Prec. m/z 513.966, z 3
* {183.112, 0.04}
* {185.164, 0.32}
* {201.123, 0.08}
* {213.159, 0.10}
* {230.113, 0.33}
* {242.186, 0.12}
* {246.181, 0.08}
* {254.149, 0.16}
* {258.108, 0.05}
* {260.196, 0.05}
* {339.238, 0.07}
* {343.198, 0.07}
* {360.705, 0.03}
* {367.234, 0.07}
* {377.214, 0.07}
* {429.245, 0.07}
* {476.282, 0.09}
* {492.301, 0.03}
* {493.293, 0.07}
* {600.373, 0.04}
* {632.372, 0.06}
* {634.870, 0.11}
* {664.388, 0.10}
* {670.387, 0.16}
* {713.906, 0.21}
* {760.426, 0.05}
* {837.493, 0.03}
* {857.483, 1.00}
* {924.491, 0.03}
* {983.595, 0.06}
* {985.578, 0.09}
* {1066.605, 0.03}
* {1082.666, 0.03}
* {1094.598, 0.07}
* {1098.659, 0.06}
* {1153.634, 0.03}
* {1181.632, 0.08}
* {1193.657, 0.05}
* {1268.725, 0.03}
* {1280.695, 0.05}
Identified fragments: 183.112 b2-H2O, 201.123 b2, 246.181 y2, 254.149 b3-H2O, 258.108 int AGE, 492.301 y9²⁺, 600.373 y6, 634.870 y12²⁺, 670.387 y13²⁺, 713.906 y14²⁺, 983.595 y9, 1082.666 y10, 1268.725 y12
Interpretation: ISAGEVVQRPASVVK (confident)
Mods: none
Theoretical neutral mass: 1538.8780 Da
Matched intensity: 25%
Cleavages seen: 7 of 14
Protein's organism: Chlorobaculum tepidum
Observed mass: 1538.876 Da
Order not shown by the fragments: G4-E5, V7-R9, P10-V13, V14-K15
Likely interfering peptide: IVTQLKPGAGVVTTR [z=3] - 213.159 b2, 377.214 y3, 476.282 y4, 632.372 y6, 760.426 y8, 857.483 y9, 985.578 y10, 1098.659 y11

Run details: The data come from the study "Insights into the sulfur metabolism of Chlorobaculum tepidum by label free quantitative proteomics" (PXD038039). Source organism: Chlorobaculum tepidum TLS. The enzyme used for digestion was trypsin. Fragmentation type: HCD.